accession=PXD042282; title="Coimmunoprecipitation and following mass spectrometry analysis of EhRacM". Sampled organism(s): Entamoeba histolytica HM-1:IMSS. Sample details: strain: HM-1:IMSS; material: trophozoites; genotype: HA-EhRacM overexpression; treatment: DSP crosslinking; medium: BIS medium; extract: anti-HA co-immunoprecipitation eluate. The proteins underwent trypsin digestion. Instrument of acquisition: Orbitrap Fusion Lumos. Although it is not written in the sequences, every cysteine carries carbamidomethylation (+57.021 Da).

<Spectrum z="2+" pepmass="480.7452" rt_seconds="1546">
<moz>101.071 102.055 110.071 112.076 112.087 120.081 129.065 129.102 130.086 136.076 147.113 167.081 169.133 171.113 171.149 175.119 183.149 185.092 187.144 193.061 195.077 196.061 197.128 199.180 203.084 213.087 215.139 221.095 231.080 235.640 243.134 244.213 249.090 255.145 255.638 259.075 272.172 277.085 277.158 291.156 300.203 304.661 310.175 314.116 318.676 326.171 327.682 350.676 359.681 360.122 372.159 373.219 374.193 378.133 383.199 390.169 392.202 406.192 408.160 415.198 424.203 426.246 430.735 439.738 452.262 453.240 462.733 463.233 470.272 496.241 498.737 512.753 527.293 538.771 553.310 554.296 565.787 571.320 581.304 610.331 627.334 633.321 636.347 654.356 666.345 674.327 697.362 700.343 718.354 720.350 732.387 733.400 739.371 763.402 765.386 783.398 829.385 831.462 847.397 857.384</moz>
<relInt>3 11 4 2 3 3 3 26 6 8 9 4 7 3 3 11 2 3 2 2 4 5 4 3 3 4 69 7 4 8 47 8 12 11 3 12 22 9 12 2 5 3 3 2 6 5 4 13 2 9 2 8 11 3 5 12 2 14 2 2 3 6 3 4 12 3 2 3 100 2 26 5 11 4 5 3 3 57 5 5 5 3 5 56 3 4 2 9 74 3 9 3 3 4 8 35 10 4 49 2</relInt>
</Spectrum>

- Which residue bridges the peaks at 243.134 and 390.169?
  Between the peaks lies a gap of 147.035, matching methionine (M) with oxidation, for which the residue mass is 147.035.

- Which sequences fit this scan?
  IEM(+15.99)TPTPR
Match probability: 99%

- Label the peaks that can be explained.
  102.055 = imm(E), 112.087 = imm(R-NH3), 175.119 = y1, 215.139 = a2, 221.095 = M(+15.99)T-CO internal, 231.080 = M(+15.99)T-H2O internal, 235.640 = y4++, 243.134 = b2, 249.090 = M(+15.99)T internal, 255.145 = y2-NH3, 259.075 = EM(+15.99)-H2O internal, 272.172 = y2, 277.085 = EM(+15.99) internal, 277.158 = y5-H2O++, 326.171 = b3-CH4SO, 327.682 = y6-CH4SO++, 350.676 = y6-H2O++, 359.681 = y6++, 360.122 = EM(+15.99)T-H2O internal, 372.159 = b3-H2O, 373.219 = y3, 378.133 = EM(+15.99)T internal, 390.169 = b3, 392.202 = y7-CH4SO++, 415.198 = y7-H2O++, 424.203 = y7++, 452.262 = y4-H2O, 470.272 = y4, 553.310 = y5-H2O, 554.296 = y5-NH3, 571.320 = y5, 654.356 = y6-CH4SO, 700.343 = y6-H2O, 718.354 = y6, 783.398 = y7-CH4SO, 829.385 = y7-H2O, 847.397 = y7

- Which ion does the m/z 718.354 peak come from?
  The ion observed at m/z 718.354 is y6. It represents the last 6 residues (MTPTPR), charge 1+.